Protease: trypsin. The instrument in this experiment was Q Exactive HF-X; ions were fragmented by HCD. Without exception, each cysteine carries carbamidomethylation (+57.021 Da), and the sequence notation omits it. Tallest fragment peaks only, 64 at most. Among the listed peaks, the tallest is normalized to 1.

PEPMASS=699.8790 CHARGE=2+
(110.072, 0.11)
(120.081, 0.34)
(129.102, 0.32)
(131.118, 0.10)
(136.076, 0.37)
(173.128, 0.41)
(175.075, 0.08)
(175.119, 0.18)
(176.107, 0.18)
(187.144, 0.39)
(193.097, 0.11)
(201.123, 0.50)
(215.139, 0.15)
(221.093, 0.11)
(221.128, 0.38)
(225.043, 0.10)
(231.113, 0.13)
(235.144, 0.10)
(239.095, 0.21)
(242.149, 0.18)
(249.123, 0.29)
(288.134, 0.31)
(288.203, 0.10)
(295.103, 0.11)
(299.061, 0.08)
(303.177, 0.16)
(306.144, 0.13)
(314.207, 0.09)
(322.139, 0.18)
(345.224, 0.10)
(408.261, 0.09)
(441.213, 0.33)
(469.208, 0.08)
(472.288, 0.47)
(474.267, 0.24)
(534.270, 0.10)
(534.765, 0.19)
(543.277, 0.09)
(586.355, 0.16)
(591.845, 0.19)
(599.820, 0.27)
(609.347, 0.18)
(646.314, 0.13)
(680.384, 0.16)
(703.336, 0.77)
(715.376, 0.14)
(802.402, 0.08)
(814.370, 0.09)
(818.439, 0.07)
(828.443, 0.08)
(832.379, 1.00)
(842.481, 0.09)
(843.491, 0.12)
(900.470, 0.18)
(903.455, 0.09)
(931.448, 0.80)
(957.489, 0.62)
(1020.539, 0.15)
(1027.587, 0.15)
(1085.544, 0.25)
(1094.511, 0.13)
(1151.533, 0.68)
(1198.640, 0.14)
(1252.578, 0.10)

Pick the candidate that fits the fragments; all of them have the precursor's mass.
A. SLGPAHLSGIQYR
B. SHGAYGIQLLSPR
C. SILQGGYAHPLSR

Answer: C

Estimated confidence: 99%
Annotation: immonium H at 110.07 | immonium Y at 136.08 | a2 at 173.13 | y1 at 175.12 | b2 at 201.12 | b3 at 314.21 | y4 at 472.29 | y10-H2O++ at 534.27 | y10-NH3++ at 534.77 | y10++ at 543.28 | y11++ at 599.82 | y5 at 609.35 | y6 at 680.38 | y8 at 900.47 | y9 at 957.49 | y10 at 1085.54 | y11 at 1198.64